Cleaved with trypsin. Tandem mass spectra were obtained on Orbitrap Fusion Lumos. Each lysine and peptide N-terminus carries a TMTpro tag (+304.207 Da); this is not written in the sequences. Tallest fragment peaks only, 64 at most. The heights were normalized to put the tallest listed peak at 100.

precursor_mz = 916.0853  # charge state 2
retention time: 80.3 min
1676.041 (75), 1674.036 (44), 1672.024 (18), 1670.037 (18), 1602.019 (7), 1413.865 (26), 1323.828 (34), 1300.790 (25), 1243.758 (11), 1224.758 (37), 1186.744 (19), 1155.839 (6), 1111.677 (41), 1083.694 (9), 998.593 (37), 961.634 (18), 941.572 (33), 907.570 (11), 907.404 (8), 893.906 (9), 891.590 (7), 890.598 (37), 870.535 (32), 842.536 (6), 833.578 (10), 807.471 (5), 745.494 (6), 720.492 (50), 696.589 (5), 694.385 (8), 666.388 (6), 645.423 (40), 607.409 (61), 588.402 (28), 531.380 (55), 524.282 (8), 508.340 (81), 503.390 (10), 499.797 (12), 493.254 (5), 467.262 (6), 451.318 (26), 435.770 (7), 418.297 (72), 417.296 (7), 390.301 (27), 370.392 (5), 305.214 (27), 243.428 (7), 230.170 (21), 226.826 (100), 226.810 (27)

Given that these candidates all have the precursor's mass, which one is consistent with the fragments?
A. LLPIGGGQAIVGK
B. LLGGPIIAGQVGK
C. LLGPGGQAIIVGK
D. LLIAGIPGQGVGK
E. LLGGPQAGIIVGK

E = LLGGPQAGIIVGK.

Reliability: high, 99%
Interpreted peaks: 451.318 (y1 +K), 508.340 (y2 +G), 607.409 (y3 +V), 720.492 (y4 +I), 833.578 (y5 +I), 890.598 (y6 +G), 961.634 (y7 +A), 1186.744 (y9 +PQ), 1243.758 (y10 +G), 1300.790 (y11 +G), 1413.865 (y12 +L), 418.297 (b1 +L), 531.380 (b2 +L), 588.402 (b3 +G), 645.423 (b4 +G), 870.535 (b6 +PQ), 941.572 (b7 +A), 998.593 (b8 +G), 1111.677 (b9 +I), 1224.758 (b10 +I), 1323.828 (b11 +V), 390.301 (a1), 503.390 (a2), 842.536 (a6), 907.570 (precursor-NH3++), 467.262 (internal-PQAGI), 305.214 (tag ion)